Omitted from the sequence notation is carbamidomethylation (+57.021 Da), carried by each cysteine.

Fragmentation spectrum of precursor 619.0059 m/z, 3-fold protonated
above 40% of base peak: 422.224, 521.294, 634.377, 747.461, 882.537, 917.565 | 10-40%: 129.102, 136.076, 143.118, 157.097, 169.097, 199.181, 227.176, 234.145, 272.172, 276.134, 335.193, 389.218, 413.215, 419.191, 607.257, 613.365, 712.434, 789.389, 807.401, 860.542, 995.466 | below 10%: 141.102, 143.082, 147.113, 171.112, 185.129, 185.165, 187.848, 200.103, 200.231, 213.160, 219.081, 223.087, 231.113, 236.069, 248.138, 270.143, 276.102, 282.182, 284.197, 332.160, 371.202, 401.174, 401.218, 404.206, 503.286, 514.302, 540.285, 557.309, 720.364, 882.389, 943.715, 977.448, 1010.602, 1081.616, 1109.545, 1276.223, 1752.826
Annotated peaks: y1 at 147.113 | y2 at 234.145 | y3 at 335.193 | y4 at 422.224 | y5 at 521.294 | y6 at 634.377 | y7 at 747.461 | y8 at 860.542 | y9 at 917.565 | b2 at 276.134 | b3 at 389.218 | b5 at 557.309 | b6 at 720.364 | b7 at 807.401 | b9 at 995.466 | y1-H2O at 129.102 | y5-H2O at 503.286 | b5-NH3 at 540.285 | b7-H2O at 789.389 | b9-H2O at 977.448 | a2 at 248.138 | internal PA-CO at 141.102 | internal GI-CO at 143.118 | internal PA at 169.097 | internal GI at 171.112 | internal LV-CO at 185.165 | internal IL-CO at 199.181 | internal LV at 213.160 | internal SM at 219.081 | internal IL at 227.176 | internal SMG at 276.102 | internal LPA at 282.182 | internal GIL at 284.197 | internal PAY at 332.160 | internal PAYS at 419.191 | internal PAYSMG at 607.257 | imm Y at 136.076
Top hit: QFLPAYSMGILLVSTSK
Certainty: very high
Mods: none
Elemental formula: C86H139N19O24S
Calculated mass: 1853.9961 Da
Mass error: -0.1 ppm
Explained intensity: 76%
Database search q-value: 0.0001
Taxon: Nitrososphaera viennensis

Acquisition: The sample was taken from Nitrososphaera viennensis EN76. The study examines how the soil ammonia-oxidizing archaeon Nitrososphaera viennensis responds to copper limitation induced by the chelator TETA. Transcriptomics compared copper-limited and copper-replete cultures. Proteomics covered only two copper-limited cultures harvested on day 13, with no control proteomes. Sample conditions: strain: EN76; material: cells; treatment: copper limitation (TETA chelator); time: 13 days; extract: TRIzol protein extract. The proteins had been digested by trypsin. The measurements were made on Q Exactive Plus. These are deconvoluted peaks, so an ion of higher charge, the precursor included, can appear at its 1+ m/z.